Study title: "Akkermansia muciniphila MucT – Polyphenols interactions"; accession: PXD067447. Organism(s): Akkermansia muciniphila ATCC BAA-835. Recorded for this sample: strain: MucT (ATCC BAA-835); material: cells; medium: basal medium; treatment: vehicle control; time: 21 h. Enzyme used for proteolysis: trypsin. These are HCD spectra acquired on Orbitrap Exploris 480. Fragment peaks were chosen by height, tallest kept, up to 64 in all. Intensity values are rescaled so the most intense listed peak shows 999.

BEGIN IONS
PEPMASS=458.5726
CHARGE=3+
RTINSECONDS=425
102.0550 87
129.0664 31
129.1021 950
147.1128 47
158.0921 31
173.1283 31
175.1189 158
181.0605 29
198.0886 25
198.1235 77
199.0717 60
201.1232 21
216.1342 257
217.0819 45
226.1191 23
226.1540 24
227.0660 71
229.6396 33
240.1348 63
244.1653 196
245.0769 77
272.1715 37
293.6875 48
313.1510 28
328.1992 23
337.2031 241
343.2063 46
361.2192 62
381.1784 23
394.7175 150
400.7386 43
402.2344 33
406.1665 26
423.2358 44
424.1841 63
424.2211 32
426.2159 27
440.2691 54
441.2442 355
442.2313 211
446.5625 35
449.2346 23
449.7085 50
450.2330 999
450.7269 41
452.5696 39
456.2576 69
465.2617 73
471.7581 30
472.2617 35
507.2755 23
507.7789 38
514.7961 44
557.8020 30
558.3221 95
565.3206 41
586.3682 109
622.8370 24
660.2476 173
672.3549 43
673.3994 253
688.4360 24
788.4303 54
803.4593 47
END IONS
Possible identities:
* EDTVENKTGKPR (fairly high)
Modifications: none
Elemental formula: C56H96N18O22
Error: +1.0 ppm
Matched intensity: 13%
Bond coverage: 7 of 11
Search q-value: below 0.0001
Protein match: Glycoside hydrolase family 2 sugar binding (Amuc_0290, B2UMS6)
Position in protein: 146-157
Species: Akkermansia muciniphila
Precursor neutral mass: 1372.696 Da
Matched peaks:
a1: 102.0550
y1-NH3: 158.0921
y1: 175.1189
a2: 217.0819
b2-H2O: 227.0660
b2: 245.0769
y2: 272.1715
y7 2+: 400.7386
p-H2O 3+: 452.5696
y8-H2O 2+: 456.2576
y8 2+: 465.2617
y9 2+: 514.7961
y10 2+: 565.3206
y11 2+: 622.8370
Likely co-fragmented peptide: EDSKPSVR/2 at m/z 459.24, with y3 361.2192, y5 586.3682, y6 673.3994, y7 788.4303